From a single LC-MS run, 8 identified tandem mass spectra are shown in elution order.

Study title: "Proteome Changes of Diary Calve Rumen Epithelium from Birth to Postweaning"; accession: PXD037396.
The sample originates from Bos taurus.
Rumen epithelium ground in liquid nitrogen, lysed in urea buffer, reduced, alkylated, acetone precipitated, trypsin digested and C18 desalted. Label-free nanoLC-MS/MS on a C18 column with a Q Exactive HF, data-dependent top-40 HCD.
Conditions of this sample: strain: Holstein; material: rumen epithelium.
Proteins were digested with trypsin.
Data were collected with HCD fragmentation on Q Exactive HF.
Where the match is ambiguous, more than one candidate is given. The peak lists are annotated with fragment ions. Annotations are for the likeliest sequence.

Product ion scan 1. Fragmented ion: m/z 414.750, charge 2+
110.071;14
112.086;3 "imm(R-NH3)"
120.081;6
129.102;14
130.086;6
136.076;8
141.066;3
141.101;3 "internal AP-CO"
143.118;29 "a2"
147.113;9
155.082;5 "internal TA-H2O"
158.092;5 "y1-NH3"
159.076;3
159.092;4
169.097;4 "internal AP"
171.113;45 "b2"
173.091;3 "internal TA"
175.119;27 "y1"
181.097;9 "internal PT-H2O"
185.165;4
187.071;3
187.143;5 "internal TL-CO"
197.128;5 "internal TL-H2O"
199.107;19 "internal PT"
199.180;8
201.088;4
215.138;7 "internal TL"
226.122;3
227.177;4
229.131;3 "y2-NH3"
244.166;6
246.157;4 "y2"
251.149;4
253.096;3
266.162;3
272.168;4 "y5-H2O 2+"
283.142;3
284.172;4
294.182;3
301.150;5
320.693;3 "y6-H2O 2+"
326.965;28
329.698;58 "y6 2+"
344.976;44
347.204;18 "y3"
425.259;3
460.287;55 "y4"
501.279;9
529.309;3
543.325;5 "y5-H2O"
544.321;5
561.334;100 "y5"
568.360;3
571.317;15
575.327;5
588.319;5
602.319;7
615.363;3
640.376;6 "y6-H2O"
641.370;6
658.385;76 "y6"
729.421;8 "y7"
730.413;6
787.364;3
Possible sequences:
1) VAPTLTAR - 0.99
Mods: none | Formula: C36H65N11O11 | Calculated monoisotopic mass: 827.4865 Da | Residues whose order the peaks leave open: none

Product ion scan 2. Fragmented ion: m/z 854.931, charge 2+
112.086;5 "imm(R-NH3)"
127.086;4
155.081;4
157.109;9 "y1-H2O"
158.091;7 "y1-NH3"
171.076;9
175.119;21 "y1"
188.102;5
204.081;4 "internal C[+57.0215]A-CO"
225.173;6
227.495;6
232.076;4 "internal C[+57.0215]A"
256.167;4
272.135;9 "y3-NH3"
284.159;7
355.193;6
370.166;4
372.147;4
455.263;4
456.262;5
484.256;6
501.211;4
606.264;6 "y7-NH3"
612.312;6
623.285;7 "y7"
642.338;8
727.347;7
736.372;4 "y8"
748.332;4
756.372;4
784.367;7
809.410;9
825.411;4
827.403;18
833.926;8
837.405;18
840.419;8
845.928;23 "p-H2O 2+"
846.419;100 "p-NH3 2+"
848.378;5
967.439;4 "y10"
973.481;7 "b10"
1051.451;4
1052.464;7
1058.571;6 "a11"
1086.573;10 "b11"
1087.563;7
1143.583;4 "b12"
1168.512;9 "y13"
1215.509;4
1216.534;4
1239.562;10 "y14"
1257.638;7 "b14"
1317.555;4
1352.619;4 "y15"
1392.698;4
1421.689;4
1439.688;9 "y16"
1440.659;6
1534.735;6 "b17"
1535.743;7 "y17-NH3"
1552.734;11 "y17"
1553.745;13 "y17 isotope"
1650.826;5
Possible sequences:
1) RISIAGGSC[+57.0215]AIGGGYGGR - 0.99
Mods: carbamidomethylation on C9 | Formula: C70H117N25O23S | Calculated monoisotopic mass: 1707.8475 Da | Residues whose order the peaks leave open: G6-S8, C9-A10, Y15-G17

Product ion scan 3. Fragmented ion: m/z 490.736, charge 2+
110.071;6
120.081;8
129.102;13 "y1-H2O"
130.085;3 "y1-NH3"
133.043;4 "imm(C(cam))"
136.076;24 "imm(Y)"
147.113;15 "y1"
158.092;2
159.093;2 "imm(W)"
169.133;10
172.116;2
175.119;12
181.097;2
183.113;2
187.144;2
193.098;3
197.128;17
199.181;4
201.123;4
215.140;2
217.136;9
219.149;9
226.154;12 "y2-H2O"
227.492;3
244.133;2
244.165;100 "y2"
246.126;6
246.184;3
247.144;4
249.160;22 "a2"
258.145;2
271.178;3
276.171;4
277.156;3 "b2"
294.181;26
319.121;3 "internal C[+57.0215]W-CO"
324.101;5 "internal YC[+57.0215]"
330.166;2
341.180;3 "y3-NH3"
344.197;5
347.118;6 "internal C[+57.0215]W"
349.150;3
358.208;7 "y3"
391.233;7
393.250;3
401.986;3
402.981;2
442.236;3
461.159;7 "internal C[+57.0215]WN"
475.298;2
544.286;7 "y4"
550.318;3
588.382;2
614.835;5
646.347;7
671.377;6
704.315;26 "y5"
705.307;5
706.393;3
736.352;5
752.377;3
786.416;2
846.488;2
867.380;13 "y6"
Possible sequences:
1) LYC[+57.0215]WNPK - 0.99
Mods: carbamidomethylation on C3 | Formula: C46H65N11O11S | Calculated monoisotopic mass: 979.4586 Da | Residues whose order the peaks leave open: none

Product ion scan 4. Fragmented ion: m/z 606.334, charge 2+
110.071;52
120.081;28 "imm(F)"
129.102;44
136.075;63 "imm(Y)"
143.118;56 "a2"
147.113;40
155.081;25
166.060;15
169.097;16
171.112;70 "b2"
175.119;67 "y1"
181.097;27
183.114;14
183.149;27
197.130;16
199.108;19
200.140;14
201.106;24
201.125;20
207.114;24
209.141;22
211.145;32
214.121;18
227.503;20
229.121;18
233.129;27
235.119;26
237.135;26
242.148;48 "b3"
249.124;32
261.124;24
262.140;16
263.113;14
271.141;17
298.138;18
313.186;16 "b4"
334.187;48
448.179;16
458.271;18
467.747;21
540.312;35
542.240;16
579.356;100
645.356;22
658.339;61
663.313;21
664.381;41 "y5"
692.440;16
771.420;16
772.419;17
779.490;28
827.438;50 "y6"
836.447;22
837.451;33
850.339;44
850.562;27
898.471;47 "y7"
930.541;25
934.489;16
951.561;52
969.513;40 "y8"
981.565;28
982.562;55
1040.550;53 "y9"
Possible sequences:
1) AVAAAYTFLQR picked at isotope +1 - 0.90
2) YPTASLPPLPR - 0.05
Mods: none | Formula: C56H87N15O15 | Calculated monoisotopic mass: 1209.6506 Da | Residues whose order the peaks leave open: A1-V2, T7-Q10

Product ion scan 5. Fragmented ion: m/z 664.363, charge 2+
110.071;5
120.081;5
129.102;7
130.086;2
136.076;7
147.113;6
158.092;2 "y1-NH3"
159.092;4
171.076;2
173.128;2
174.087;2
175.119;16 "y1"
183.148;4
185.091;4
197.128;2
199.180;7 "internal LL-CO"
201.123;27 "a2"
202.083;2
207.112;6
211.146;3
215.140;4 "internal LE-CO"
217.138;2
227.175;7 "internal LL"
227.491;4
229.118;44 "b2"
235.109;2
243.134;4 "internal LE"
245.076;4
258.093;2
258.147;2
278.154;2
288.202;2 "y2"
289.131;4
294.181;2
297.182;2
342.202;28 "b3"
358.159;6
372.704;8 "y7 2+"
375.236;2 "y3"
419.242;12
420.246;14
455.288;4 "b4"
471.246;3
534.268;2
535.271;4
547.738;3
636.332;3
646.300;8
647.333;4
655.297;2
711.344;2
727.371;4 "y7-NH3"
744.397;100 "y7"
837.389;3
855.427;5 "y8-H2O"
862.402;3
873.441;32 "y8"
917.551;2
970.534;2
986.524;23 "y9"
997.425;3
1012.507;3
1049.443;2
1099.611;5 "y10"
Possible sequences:
1) DLLLEPGSQSLR - 0.99
Mods: none | Formula: C57H98N16O20 | Calculated monoisotopic mass: 1326.7143 Da | Residues whose order the peaks leave open: D1-L2, P6-Q9

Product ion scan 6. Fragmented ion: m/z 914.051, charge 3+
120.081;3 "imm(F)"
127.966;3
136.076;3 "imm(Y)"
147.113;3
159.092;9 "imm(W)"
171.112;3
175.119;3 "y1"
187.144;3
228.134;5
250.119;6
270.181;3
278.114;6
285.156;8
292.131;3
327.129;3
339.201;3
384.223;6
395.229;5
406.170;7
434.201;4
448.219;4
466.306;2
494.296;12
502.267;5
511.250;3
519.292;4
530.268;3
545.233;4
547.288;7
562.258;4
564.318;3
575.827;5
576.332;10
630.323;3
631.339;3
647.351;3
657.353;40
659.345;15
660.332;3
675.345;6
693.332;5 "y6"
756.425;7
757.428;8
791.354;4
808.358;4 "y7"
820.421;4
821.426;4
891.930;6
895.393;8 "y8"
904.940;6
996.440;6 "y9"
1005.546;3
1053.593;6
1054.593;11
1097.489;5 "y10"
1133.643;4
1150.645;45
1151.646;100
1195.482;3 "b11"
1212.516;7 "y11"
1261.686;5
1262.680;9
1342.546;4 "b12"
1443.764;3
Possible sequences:
1) SPYGFHTASSC[+57.0215]FWDTTSDGTC[+57.0215]TVR - 0.90
Mods: carbamidomethylation on C11 and carbamidomethylation on C21 | Formula: C117H166N32O41S2 | Calculated monoisotopic mass: 2739.1330 Da | Residues whose order the peaks leave open: S1-C11, G19-V23

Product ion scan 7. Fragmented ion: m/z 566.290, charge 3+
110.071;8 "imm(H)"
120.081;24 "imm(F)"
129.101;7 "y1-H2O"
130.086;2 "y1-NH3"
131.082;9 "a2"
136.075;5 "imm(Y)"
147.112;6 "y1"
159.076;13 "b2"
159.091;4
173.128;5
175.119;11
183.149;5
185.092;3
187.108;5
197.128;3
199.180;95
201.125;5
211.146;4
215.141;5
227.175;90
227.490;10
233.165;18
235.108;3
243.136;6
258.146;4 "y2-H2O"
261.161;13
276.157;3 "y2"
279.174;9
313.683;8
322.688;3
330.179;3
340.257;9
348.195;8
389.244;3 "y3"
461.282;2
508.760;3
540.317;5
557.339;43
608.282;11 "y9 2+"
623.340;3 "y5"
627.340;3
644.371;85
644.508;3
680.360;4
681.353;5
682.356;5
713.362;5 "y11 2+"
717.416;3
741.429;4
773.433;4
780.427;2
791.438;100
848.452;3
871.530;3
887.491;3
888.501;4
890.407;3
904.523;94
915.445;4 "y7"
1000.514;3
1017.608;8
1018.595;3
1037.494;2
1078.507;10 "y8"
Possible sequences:
1) SALPLHYYESFLEK - 0.90
Mods: none | Formula: C81H117N17O23 | Calculated monoisotopic mass: 1695.8508 Da | Residues whose order the peaks leave open: S1-A2, P4-L5, Y8-E9, S10-F11

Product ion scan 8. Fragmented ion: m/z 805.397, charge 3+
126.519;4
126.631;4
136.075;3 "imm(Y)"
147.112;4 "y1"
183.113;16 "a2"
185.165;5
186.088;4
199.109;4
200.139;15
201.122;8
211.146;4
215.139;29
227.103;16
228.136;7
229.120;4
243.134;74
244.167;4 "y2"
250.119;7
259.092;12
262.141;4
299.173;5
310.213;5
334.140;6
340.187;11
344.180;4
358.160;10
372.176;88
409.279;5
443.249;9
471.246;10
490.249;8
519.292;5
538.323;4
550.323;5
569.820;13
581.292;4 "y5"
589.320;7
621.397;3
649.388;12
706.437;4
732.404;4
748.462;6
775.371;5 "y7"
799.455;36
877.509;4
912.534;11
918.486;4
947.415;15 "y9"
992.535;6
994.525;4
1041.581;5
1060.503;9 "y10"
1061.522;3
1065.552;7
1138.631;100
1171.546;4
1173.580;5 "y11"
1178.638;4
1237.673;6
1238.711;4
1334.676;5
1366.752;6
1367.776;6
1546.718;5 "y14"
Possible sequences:
1) [-17.0265]-QVLGQM[+15.9949]VIDEELLGDGHSYSPK - 0.90
Mods: cyclisation to pyroglutamate on the N-terminus and oxidation on M6 | Formula: C105H164N26O37S | Calculated monoisotopic mass: 2413.1471 Da | Residues whose order the peaks leave open: Q1-I8, D9-E11, G14-D15, G16-H17, S18-S20
Likely also present: IEEVPELPLVVEDK [z=2] - b2 243.13, y2 262.14, b3 372.18, b4 471.25, y4 490.25, y5 589.32, y7 799.46, y8 912.53, y9 1041.58, y10 1138.63, y12 1366.75